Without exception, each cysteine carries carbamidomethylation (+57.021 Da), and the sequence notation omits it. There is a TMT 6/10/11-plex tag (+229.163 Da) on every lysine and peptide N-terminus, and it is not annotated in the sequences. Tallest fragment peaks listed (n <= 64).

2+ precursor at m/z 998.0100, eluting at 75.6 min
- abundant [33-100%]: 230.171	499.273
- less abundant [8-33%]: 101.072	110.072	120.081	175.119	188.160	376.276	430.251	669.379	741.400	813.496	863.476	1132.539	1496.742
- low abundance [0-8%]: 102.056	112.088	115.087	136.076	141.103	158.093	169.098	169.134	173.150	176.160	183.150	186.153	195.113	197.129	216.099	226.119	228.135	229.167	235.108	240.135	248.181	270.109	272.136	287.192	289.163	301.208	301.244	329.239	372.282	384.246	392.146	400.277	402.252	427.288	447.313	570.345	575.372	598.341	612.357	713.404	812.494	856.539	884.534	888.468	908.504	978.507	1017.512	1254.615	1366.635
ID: PGDLEFEDFSQVINR
Probability: 0.99
Not ruled out: none found
Modifications: only the fixed ones
Calculated monoisotopic mass: 1993.9948 Da
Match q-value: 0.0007
Species: Mus musculus
Order not shown by the fragments: P1-G2, F9-S10, Q11-V12
Peak labels: 101.072 imm(Q), 102.056 imm(E), 112.088 imm(R-NH3), 120.081 imm(F), 158.093 y1-NH3, 175.119 y1, 230.171 intact tag, 272.136 y2-NH3, 289.163 y2, 384.246 b2, 392.146 FED internal, 402.252 y3, 499.273 b3, 612.357 b4, 713.404 a5, 741.400 b5, 863.476 y7, 888.468 b6, 978.507 y8, 1017.512 b7, 1132.539 b8, 1254.615 y10, 1366.635 b10, 1496.742 y12

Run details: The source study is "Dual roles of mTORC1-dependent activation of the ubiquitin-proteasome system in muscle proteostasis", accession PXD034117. The sample was sourced from Mus musculus. Experimental condition: material: skeletal muscle. The peptides come from proteins digested with trypsin. Instrument of acquisition: Q Exactive HF.